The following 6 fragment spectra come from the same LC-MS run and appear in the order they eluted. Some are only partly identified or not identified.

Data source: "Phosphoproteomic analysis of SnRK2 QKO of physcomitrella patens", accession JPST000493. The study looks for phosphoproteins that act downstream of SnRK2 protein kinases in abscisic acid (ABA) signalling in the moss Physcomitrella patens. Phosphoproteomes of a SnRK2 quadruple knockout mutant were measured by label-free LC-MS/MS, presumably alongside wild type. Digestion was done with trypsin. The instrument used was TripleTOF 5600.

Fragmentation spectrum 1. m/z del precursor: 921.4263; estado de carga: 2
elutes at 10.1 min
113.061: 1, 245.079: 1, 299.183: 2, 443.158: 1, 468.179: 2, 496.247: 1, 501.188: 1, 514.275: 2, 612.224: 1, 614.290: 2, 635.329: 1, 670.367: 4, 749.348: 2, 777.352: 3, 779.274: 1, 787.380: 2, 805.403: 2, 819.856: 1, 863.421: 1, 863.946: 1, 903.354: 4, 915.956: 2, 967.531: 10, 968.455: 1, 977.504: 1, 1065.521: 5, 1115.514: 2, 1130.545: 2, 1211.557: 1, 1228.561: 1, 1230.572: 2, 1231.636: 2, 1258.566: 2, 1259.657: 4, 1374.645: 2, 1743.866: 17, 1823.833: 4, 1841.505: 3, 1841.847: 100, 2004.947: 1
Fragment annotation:
- 1841.85: p
- 967.53: y10-H3PO4
- 1065.52: y10
- 1259.66: y12-H3PO4
- 670.37: y7-H3PO4
- 777.35: b7
- 787.38: y15-H3PO4++
- 1374.65: y13-H3PO4
- 749.35: a7
- 614.29: b6
- 819.86: b15++
- 863.42: y8-H2O
- 968.46: y9
- 1211.56: y11-NH3
- 1228.56: y11
Candidates:
1. GLQADEYPSLRPSGS(ph)GK (prob. 0.60)
2. GLQADEYPSLRPS(ph)GSGK (prob. 0.35)
Positional isomers that this scan does not fully resolve.

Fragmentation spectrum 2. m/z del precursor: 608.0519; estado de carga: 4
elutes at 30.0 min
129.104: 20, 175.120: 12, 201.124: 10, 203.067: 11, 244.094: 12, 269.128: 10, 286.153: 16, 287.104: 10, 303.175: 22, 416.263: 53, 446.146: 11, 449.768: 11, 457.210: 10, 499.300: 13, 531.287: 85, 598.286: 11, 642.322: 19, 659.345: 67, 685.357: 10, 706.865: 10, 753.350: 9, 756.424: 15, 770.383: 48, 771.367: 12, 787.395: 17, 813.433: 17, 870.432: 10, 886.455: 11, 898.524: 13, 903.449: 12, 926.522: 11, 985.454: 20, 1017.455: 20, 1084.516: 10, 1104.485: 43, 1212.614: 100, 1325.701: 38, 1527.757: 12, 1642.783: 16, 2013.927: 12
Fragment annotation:
- 1212.61: b11
- 531.29: y4
- 659.35: y5
- 416.26: y3
- 770.38: y6-NH3
- 1104.49: y9
- 1325.70: b12
- 303.18: y2
- 1017.46: y8
- 642.32: y5-NH3
- 787.40: y6
- 813.43: b7
- 1642.78: b15
- 286.15: y2-NH3
- 756.42: b6
- 499.30: b4
- 898.52: a8
- 244.09: DQ internal
- 175.12: y1
- 1527.76: b14
- 2013.93: b18
- 203.07: SD internal
- 598.29: b11-NH3++
- 926.52: b8
- 706.87: b13++
- 201.12: IS internal
Candidates:
1. KVDRWAGLGNDISDDQQDIQR (prob. 0.99)
Mass error: +2.2 ppm

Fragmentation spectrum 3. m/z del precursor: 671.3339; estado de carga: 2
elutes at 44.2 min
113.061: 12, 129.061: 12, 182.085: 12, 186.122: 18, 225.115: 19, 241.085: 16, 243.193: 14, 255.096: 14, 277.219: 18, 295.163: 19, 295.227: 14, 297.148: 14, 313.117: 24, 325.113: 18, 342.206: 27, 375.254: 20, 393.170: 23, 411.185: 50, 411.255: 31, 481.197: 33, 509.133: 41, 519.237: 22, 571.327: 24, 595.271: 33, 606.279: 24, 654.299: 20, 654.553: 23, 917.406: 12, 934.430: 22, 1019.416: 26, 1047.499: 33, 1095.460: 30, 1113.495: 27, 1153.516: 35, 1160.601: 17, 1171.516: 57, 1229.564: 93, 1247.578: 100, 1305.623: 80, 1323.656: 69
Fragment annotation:
- 1047.50: b9
- 934.43: b8
- 295.16: y2
- 186.12: a2
- 1160.60: b10
- 917.41: b8-NH3
Candidates:
1. NVDTVFEELLY (prob. 0.90)
Mass error: +2.4 ppm

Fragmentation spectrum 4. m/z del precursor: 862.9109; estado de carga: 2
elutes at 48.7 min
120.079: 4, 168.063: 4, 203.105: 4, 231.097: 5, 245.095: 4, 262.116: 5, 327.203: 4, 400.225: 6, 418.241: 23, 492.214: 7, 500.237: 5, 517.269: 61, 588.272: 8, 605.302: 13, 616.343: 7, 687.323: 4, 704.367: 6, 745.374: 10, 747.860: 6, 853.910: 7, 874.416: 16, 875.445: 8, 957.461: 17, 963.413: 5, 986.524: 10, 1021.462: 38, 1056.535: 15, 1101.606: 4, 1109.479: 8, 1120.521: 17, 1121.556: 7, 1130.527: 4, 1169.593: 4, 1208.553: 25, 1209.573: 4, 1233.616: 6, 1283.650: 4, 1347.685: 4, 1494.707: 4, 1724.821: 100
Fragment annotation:
- 1724.82: p
- 517.27: y5
- 1021.46: y9
- 1208.55: b10
- 957.46: y9-CH4SO
- 1120.52: y10
- 874.42: y8
- 1056.54: y10-CH4SO
- 605.30: b5
- 745.37: y7
- 588.27: b5-NH3
- 1109.48: b9
- 492.21: b4
- 616.34: y6
- 853.91: p-H2O++
- 1233.62: y11
- 704.37: b6
- 747.86: y13++
- 500.24: y5-NH3
- 963.41: b8-NH3
- 262.12: FN internal
- 231.10: b2
- 120.08: imm F
- 203.11: a2
- 1283.65: y12-CH4SO
- 1494.71: y13
- 687.32: b6-NH3
- 327.20: NLV internal
Candidates:
1. TEFNLVM(ox)EEVPSSAR (prob. 0.99)
Mass error: -0.8 ppm

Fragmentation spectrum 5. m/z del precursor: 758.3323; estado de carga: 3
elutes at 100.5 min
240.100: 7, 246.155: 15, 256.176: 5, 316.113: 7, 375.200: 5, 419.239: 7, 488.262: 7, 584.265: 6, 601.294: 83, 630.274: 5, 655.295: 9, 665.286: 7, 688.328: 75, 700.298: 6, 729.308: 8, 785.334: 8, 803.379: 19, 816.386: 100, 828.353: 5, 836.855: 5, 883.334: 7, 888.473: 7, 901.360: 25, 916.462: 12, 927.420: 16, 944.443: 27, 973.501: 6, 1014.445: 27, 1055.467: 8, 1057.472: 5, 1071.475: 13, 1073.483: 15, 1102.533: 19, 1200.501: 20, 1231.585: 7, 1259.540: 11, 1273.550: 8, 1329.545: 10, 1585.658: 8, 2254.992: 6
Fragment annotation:
- 816.39: y8
- 601.29: y5
- 688.33: y6
- 1014.45: b8
- 944.44: y9
- 901.36: b7
- 1200.50: b10
- 803.38: b7-H3PO4
- 1102.53: b10-H3PO4
- 927.42: y9-NH3
- 246.16: y2
- 1073.48: y10
- 1071.48: b9
- 916.46: b8-H3PO4
- 1259.54: y12
- 1329.55: b11
- 1055.47: y10-H2O
- 729.31: b12++
- 1585.66: b14
- 883.33: b7-H2O
- 665.29: b11++
- 488.26: b4-H3PO4
- 419.24: b3
- 316.11: GEE internal
- 1231.59: b11-H3PO4
- 584.27: y5-NH3
- 973.50: b9-H3PO4
- 828.35: b15-NH3++
- 256.18: b2
- 630.27: y12++
- 836.86: b15++
- 375.20: y3
Candidates:
1. RVYS(ph)NSNLGEEQGASPEEAR (prob. 0.75)
2. RVYSNS(ph)NLGEEQGASPEEAR (prob. 0.25)
Positional isomers that this scan does not fully resolve.

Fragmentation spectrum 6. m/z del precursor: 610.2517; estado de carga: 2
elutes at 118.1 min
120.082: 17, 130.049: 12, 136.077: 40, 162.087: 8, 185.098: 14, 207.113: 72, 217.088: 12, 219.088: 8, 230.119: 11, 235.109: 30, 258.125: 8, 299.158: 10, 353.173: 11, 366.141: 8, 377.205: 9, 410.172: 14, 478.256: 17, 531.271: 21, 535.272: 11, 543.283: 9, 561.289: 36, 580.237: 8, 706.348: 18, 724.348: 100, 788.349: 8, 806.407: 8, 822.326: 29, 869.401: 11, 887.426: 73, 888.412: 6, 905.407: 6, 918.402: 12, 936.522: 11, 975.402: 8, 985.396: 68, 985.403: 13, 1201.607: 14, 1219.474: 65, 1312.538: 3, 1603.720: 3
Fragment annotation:
- 724.35: y6-H3PO4
- 887.43: y7-H3PO4
- 207.11: a2
- 985.40: y7
- 136.08: imm Y
- 561.29: y5-H3PO4
- 235.11: b2
- 822.33: y6
- 120.08: imm F
- 478.26: y4
- 377.21: y3
Candidates:
1. SFYYT(ph)TTEK (prob. 0.85)
2. SFYYTT(ph)TEK (prob. 0.05)
Positional isomers that this scan does not fully resolve.
Mass error: +3.5 ppm